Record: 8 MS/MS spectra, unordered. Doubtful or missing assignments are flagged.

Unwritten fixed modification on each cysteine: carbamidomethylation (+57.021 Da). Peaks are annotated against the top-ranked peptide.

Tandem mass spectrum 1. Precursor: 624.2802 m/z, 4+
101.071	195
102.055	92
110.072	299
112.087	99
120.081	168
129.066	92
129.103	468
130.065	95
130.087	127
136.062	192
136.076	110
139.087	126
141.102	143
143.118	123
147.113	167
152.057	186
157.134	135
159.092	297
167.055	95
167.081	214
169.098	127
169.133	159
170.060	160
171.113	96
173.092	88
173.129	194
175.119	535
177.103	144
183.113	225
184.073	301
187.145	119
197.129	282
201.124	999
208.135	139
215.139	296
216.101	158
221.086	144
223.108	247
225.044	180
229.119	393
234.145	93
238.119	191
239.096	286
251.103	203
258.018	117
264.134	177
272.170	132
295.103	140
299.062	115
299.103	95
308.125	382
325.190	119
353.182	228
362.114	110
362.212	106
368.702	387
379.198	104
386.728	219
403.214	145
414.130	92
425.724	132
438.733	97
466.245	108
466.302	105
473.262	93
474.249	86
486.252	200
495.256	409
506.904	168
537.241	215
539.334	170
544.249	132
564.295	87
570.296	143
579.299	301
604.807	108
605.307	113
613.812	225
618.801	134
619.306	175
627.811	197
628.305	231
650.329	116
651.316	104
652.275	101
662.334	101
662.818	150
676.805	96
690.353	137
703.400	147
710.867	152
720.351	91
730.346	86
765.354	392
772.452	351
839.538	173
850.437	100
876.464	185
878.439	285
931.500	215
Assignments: 175.119 = y1; 130.087 = y3^3+; 368.702 = y6^2+; 544.249 = y9^2+; 229.119 = b2; 651.316 = b6; 765.354 = b7; 878.439 = b8; 403.214 = y7-H3PO4^2+; 495.256 = y9-H3PO4^2+; 579.299 = y11-H3PO4^2+; 201.124 = a2; 850.437 = a8; 325.190 = int(NLP); 353.182 = int(PAPS); 362.114 = int(PPS(ph)); 110.072 = Imm-H; 112.087 = Imm-R-NH3
Candidate sequences:
1. LDLDGHNLPPS(ph)PAPSS(ph)PHNGRR - probable, 95%

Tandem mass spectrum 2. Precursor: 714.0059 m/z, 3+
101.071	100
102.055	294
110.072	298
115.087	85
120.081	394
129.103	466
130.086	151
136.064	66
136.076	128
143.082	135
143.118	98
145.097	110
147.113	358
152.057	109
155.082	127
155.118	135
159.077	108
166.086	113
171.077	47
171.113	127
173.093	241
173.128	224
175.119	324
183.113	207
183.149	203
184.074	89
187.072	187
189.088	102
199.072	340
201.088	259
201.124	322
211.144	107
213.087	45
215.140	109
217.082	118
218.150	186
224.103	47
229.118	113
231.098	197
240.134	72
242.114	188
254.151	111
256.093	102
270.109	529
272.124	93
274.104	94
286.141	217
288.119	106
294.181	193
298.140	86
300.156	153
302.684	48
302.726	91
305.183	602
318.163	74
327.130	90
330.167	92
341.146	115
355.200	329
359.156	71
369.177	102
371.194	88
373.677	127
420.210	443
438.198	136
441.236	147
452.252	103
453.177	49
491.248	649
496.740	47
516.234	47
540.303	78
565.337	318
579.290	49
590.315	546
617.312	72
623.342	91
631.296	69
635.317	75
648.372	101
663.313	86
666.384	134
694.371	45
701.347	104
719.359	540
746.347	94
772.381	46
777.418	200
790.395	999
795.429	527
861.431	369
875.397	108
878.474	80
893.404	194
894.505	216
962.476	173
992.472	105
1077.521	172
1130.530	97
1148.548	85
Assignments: 147.113 = y1; 218.150 = y2; 305.183 = y3; 420.210 = y4; 491.248 = y5; 590.315 = y6; 719.359 = y7; 790.395 = y8; 861.431 = y9; 962.476 = y10; 1148.548 = y12; 201.124 = b2; 453.177 = b4; 663.313 = b6; 893.404 = b8; 992.472 = b9; 129.103 = y1-H2O; 130.086 = y1-NH3; 701.347 = y7-H2O; 772.381 = y8-H2O; 1130.530 = y12-H2O; 183.113 = b2-H2O; 254.151 = b3-H2O; 355.200 = b4-H3PO4; 452.252 = b5-H3PO4; 565.337 = b6-H3PO4; 666.384 = b7-H3PO4; 746.347 = b7-H2O; 795.429 = b8-H3PO4; 875.397 = b8-H2O; 173.128 = a2; 635.317 = a6; 115.087 = int(AA-CO); 143.082 = int(AA); 143.118 = int(VA-CO); 145.097 = int(TA-CO); 155.082 = int(TA-H2O); 159.077 = int(SA); 171.113 = int(VA); 173.093 = int(TA); 183.149 = int(PI-CO); 187.072 = int(AD); 189.088 = int(DT-CO); 199.072 = int(DT-H2O); 201.088 = int(AE); 211.144 = int(PI); 213.087 = int(TE-H2O); 215.140 = int(IT); 217.082 = int(DT); 229.118 = int(EV); 231.098 = int(TE); 256.093 = int(ADS-H2O); 270.109 = int(ADT-H2O); 272.124 = int(AAE); 274.104 = int(ADS); 286.141 = int(VAD); 288.119 = int(ADT); 300.156 = int(EVA); 330.167 = int(TEV); 359.156 = int(ADTA); 371.194 = int(AAEV); 441.236 = int(PITE); 540.303 = int(PITEV); 102.055 = Imm-E
Candidate sequences:
1. LSAT(ph)PITEVADTAAEVADSAK - favoured, 80%
2. LS(ph)ATPITEVADTAAEVADSAK - outside chance, 20%

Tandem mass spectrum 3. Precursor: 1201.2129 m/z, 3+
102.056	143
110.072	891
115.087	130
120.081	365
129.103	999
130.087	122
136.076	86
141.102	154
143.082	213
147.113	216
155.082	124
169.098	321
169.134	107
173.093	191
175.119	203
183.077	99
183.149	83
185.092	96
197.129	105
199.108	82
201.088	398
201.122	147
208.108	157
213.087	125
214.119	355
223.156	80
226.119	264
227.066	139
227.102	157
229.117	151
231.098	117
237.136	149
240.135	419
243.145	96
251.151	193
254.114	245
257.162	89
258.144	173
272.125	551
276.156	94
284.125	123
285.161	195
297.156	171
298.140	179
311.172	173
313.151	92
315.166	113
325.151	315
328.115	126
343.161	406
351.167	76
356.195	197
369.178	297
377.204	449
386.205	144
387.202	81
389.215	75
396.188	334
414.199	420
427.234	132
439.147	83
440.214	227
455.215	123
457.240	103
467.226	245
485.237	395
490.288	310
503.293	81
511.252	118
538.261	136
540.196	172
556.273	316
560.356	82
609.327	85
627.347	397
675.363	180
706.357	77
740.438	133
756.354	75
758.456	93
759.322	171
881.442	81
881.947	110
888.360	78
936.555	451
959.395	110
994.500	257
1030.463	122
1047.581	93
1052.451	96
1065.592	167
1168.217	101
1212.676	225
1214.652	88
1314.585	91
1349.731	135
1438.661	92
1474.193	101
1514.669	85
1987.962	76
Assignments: 147.113 = y1; 276.156 = y2; 377.204 = y3; 490.288 = y4; 627.347 = y5; 740.438 = y6; 936.555 = y8; 1065.592 = y9; 1212.676 = y10; 1349.731 = y11; 675.363 = y11^2+; 201.088 = b2; 272.125 = b3; 343.161 = b4; 414.199 = b5; 485.237 = b6; 556.273 = b7; 756.354 = b9; 1314.585 = b14; 1514.669 = b16; 129.103 = y1-H2O; 130.087 = y1-NH3; 258.144 = y2-H2O; 237.136 = y4-NH3^2+; 1047.581 = y9-H2O; 881.442 = y15-H3PO4^2+; 994.500 = y17-H3PO4^2+; 183.077 = b2-H2O; 254.114 = b3-H2O; 325.151 = b4-H2O; 396.188 = b5-H2O; 467.226 = b6-H2O; 538.261 = b7-H2O; 102.056 = a1; 173.093 = a2; 315.166 = a4; 386.205 = a5; 457.240 = a6; 115.087 = int(AA-CO); 141.102 = int(AP-CO); 143.082 = int(AA); 169.098 = int(AP); 169.134 = int(PV-CO); 197.129 = int(PV); 199.108 = int(PE-CO); 213.087 = int(TE-H2O); 214.119 = int(AAA); 223.156 = int(IH-CO); 227.102 = int(PE); 231.098 = int(TE); 251.151 = int(IH); 285.161 = int(AAAA); 298.140 = int(EAP); 560.356 = int(PVIHL); 110.072 = Imm-H; 120.081 = Imm-F; 881.947 = y15-H3PO4^2+ 13C
Candidate sequences:
1. EAAAAAAAEKGEEDEAPES(ph)EDVHFEPVIHLTEK isolated at M+2 - secure, 99%

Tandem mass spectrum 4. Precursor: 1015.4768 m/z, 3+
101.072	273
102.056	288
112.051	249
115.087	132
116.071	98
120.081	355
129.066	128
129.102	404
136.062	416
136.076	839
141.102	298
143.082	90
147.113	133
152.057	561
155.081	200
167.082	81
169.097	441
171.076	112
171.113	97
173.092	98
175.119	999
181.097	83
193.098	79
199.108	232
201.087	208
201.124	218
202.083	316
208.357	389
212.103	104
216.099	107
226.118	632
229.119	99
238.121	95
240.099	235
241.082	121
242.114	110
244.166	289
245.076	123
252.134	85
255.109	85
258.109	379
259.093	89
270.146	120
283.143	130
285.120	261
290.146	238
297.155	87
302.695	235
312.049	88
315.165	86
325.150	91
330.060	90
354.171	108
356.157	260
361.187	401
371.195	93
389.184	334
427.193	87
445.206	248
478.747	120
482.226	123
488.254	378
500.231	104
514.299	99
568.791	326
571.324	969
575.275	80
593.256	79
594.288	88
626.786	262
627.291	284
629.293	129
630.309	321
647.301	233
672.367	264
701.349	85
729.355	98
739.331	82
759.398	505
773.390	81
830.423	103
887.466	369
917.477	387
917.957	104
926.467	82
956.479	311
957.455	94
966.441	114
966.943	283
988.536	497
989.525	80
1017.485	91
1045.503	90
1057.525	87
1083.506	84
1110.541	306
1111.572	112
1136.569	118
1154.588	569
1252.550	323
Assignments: -
Candidate sequences: no reliable match

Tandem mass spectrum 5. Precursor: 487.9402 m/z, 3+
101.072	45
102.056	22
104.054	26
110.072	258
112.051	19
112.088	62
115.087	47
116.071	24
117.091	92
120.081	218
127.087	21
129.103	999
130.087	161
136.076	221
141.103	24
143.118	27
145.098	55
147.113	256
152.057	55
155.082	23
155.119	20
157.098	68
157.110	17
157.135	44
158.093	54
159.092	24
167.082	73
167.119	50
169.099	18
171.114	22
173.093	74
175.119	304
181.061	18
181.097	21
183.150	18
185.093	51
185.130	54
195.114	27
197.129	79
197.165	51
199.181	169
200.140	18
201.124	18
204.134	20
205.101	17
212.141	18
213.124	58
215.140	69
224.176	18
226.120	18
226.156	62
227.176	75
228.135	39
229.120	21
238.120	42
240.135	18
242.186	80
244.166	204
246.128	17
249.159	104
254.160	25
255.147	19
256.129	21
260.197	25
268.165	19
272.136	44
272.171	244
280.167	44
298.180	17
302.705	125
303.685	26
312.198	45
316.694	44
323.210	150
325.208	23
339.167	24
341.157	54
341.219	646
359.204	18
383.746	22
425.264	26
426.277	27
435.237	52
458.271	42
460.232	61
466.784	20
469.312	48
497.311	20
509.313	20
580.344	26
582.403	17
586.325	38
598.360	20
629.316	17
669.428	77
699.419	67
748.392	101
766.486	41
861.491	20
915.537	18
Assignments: 147.113 = y1; 244.166 = y2; 341.219 = y3; 171.114 = y3^2+; 469.312 = y4; 582.403 = y5; 669.428 = y6; 766.486 = y7; 383.746 = y7^2+; 242.186 = b2; 129.103 = y1-H2O; 130.087 = y1-NH3; 226.156 = y2-H2O; 323.210 = y3-H2O; 425.264 = y8-H3PO4^2+; 224.176 = b2-H2O; 497.311 = b5-H2O; 249.159 = b5-H2O^2+; 598.360 = b6-H3PO4; 280.167 = int(PSL-H2O); 298.180 = int(PSL); 426.277 = int(PSLK)
Candidate sequences:
1. KLTATT(ph)PSLKPPK - probable, 90%

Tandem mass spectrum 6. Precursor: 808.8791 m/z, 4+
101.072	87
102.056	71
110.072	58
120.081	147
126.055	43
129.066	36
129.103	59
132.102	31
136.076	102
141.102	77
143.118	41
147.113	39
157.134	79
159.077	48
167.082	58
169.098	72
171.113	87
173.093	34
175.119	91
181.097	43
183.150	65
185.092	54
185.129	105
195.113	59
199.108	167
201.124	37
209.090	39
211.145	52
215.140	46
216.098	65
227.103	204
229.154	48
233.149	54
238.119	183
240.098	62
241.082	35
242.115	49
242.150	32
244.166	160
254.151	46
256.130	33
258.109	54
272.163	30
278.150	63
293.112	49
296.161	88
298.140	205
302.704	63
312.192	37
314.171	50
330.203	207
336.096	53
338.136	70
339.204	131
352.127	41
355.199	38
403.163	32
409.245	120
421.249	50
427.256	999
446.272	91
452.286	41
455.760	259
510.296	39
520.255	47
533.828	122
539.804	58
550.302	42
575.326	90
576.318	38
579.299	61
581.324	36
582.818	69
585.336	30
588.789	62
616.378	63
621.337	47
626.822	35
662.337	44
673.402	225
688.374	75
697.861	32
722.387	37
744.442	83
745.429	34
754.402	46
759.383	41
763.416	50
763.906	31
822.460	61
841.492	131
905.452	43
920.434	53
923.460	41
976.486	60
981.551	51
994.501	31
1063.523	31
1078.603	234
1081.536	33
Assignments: 175.119 = y1; 446.272 = y4; 616.378 = y6; 673.402 = y7; 744.442 = y8; 841.492 = y9; 421.249 = y9^2+; 588.789 = y12^2+; 171.113 = b2; 550.302 = b5; 621.337 = b6; 722.387 = b7; 923.460 = b10; 994.501 = b11; 1081.536 = b12; 455.760 = y10-H3PO4^2+; 981.551 = y11-H3PO4; 1078.603 = y12-H3PO4; 539.804 = y12-H3PO4^2+; 575.326 = y13-H3PO4^2+; 688.374 = y15-H3PO4^2+; 905.452 = b10-H2O; 976.486 = b11-H2O; 1063.523 = b12-H2O; 143.118 = a2; 272.163 = a3; 216.098 = int(TGG); 298.140 = int(PEA); 336.096 = int(PAS(ph)); 101.072 = Imm-Q; 102.056 = Imm-E; 110.072 = Imm-H; 136.076 = Imm-Y
Candidate sequences:
1. GLELHATGGSASQEQYEPEAPAS(ph)PAGGISALR isolated at M+1 - secure, 98%

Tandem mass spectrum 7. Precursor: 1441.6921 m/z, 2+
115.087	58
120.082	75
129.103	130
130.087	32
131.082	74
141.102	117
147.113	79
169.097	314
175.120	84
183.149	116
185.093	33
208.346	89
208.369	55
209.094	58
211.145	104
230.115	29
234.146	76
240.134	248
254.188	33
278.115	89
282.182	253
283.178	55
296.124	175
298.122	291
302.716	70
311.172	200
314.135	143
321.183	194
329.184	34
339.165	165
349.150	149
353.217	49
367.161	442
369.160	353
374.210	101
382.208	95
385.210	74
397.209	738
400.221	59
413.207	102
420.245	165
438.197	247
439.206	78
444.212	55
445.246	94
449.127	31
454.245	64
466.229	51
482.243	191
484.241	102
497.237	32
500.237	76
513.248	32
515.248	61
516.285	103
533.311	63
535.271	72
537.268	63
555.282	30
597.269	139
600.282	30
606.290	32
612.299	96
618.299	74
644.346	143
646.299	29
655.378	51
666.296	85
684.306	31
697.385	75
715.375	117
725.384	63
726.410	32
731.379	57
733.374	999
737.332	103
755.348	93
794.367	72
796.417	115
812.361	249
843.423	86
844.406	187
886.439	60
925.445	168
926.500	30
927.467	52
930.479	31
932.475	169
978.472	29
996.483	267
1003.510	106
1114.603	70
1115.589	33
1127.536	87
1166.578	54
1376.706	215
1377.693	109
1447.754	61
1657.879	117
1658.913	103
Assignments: 147.113 = y1; 234.146 = y2; 321.183 = y3; 420.245 = y4; 535.271 = y5; 733.374 = y7; 932.475 = y9; 1003.510 = y10; 1166.578 = y11; 1376.706 = y13; 1447.754 = y14; 1657.879 = y16; 930.479 = y18^2+; 129.103 = y1-H2O; 130.087 = y1-NH3; 618.299 = y6-H2O; 715.375 = y7-H2O; 843.423 = y8-H2O; 844.406 = y8-NH3; 886.439 = y17-NH3^2+; 298.122 = b3-H3PO4; 369.160 = b4-H3PO4; 449.127 = b4-H2O; 482.243 = b5-H3PO4; 597.269 = b6-H3PO4; 684.306 = b7-H3PO4; 755.348 = b8-H3PO4; 812.361 = b9-H3PO4; 925.445 = b10-H3PO4; 996.483 = b11-H3PO4; 1127.536 = b12-H3PO4; 141.102 = int(PA-CO); 169.097 = int(PA); 183.149 = int(PL-CO); 211.145 = int(PL); 282.182 = int(PAL); 296.124 = int(PTD-H2O); 314.135 = int(PTD); 329.184 = int(SAGL); 374.210 = int(PLY); 397.209 = int(PALD); 413.207 = int(PTDV); 445.246 = int(APLY); 484.241 = int(PALDS); 500.237 = int(PTDVS); 516.285 = int(PLYAA); 555.282 = int(PALDSA); 644.346 = int(PLYAAQ); 655.378 = int(PLAPLY); 1377.693 = y13 13C
Candidate sequences:
1. S(ph)MPALDSAGLAMPLAPLYAAQPTDVSSK - secure, 98%

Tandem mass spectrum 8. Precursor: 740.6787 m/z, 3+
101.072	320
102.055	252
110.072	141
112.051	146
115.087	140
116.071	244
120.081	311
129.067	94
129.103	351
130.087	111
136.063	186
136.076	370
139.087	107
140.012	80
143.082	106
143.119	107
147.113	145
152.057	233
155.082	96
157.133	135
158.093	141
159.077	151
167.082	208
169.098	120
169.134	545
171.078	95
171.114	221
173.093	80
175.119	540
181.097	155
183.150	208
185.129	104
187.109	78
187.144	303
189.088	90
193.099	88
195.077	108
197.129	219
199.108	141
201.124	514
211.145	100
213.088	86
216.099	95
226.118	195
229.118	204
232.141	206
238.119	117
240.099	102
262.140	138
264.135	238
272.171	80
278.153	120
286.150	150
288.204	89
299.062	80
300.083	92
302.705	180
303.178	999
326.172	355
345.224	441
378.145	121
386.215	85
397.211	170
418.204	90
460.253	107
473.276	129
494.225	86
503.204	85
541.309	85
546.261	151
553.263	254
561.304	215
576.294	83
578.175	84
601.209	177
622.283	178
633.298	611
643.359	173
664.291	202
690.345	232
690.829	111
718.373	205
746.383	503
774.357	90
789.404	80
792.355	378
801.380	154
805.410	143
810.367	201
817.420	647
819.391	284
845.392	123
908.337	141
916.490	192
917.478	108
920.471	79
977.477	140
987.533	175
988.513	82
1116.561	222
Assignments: 175.119 = y1; 303.178 = y2; 418.204 = y3; 546.261 = y4; 633.298 = y5; 746.383 = y6; 817.420 = y7; 916.490 = y8; 987.533 = y9; 1116.561 = y10; 189.088 = b2; 908.337 = b8; 158.093 = y1-NH3; 286.150 = y2-NH3; 171.078 = b2-H2O; 553.263 = b6-H3PO4; 810.367 = b8-H3PO4; 326.172 = int(PVE); 397.211 = int(PVEA); 101.072 = Imm-Q; 102.055 = Imm-E; 917.478 = y8 13C
Candidate sequences:
1. TSS(ph)PPTEQPVEAVAISQDQR - favoured, 75%
2. TSSPPT(ph)EQPVEAVAISQDQR - outside chance, 15%
3. TS(ph)SPPTEQPVEAVAISQDQR - outside chance, 5%

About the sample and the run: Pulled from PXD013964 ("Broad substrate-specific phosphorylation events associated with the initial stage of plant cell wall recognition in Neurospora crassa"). The sample was taken from Neurospora crassa. Note that the instrument was Q Exactive.